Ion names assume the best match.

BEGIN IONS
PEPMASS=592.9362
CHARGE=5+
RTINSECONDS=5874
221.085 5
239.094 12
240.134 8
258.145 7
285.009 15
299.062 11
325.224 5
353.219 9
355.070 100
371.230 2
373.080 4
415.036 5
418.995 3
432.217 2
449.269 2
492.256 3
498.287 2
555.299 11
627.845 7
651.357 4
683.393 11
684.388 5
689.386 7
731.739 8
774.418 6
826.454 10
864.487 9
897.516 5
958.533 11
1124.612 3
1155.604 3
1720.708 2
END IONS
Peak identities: 498.287 y4 | 555.299 y5 | 683.393 y6 | 897.516 y8 | 449.269 y8 2+ | 1155.604 y10 | 627.845 y11 2+ | 651.357 y17 3+ | 731.739 y19 3+ | 774.418 y20 3+ | 826.454 y22 3+ | 258.145 b3 | 371.230 b4 | 1124.612 b11 | 240.134 b3-H2O | 353.219 b4-H2O
Sequence: GLSIIGVQQIDRVVEVVEETIKGHSVR
Confidence: 99%
Other candidates: none in contention
Modified residues: none; Chemical formula: C129H222N38O41; Precursor error: -0.3 ppm; Source protein: Threonylcarbamoyladenosine tRNA methylthiotransferase (Cdkal1, Q91WE6); Location: 150-176; Protein's organism: Mus musculus

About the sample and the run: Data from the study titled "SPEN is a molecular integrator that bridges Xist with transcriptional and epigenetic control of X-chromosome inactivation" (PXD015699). The sample was obtained from Mus musculus. For digestion, trypsin was used. Peptides were fragmented with HCD and the spectra were recorded on Q Exactive HF-X.